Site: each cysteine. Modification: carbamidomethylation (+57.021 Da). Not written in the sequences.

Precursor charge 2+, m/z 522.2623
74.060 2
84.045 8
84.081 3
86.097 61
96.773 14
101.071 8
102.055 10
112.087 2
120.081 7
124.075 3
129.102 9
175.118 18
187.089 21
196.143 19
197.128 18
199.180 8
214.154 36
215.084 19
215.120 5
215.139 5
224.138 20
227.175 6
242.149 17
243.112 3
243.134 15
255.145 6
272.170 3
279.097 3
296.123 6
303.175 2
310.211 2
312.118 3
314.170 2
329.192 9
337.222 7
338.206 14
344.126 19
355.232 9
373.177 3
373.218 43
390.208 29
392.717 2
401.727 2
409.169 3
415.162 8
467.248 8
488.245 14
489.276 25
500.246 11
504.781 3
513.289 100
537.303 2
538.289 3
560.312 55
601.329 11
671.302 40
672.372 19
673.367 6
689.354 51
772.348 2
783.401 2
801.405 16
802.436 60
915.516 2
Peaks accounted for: none
Rank 1: no peptide assigned
Observed mass: 1042.510 Da

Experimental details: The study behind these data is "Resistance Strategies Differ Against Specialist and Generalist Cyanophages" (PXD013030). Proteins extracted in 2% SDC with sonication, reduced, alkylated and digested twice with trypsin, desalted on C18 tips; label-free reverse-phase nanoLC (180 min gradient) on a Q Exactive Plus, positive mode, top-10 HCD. The sample: organism: Synechococcus; treatment: cyanophage infection. For digestion, trypsin was used. Which fragmentation method? HCD.